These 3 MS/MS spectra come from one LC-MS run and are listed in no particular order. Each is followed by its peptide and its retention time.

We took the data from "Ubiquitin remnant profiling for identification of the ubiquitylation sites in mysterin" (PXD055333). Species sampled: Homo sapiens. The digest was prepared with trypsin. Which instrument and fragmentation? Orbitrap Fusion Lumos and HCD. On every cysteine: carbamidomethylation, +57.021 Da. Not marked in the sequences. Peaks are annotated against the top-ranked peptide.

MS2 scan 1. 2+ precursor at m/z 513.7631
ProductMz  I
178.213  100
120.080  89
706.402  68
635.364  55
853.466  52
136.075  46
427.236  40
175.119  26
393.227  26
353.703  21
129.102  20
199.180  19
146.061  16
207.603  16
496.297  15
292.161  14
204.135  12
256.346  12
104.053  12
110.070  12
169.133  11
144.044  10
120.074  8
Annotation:
y1 +R: 175.12
y3 +AF: 393.23
y4 +K[GG]: 635.36
y5 +A: 706.40
y5²⁺: 353.70
y6 +F: 853.47
y6²⁺: 427.24
a1: 146.06
imm(M): 104.05
imm(F): 120.08
Candidates: {"[Acetyl]-MFAK[GG]AFR": "firm"}
RT (min): 69.0

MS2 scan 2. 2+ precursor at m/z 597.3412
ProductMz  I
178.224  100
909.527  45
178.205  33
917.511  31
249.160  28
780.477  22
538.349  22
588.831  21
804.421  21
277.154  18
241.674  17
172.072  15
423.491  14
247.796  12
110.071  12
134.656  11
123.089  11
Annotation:
y4: 538.35
y5 +K[GG]: 780.48
y6 +E: 909.53
b2 +NG: 172.07
precursor-NH3²⁺: 588.83
imm(H): 110.07
Candidates: {"NGIEK[GG]HLLR": "firm"}
RT (min): 40.0

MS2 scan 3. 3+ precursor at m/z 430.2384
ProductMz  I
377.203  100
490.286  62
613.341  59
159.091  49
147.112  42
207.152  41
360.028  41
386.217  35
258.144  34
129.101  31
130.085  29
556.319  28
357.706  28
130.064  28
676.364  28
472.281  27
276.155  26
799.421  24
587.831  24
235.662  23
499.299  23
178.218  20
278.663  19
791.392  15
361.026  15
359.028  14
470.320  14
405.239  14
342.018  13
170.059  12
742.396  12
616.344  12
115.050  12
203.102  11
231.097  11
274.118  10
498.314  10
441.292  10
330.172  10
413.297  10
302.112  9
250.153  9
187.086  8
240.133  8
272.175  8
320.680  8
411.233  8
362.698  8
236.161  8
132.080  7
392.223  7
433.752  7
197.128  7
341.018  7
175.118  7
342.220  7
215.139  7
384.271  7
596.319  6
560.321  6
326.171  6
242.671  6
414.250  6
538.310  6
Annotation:
y1 +K: 147.11
y2 +E: 276.16
y3 +T: 377.20
y4 +L: 490.29
y5 +W: 676.36
y6 +D: 791.39
b3 +RK[GG]V: 498.31
b4 +D: 613.34
b5 +W: 799.42
y1-H2O: 129.10
y1-NH3: 130.09
y2-H2O: 258.14
y4-H2O: 472.28
y5-NH3²⁺: 330.17
b4-NH3: 596.32
a3: 470.32
internal-LT-H2O: 197.13
internal-TE-CO: 203.10
internal-LT: 215.14
internal-TE: 231.10
internal-DW-CO: 274.12
internal-DW: 302.11
imm(W): 159.09
Candidates: {"RK[GG]VDWLTEK": "firm"}
RT (min): 42.8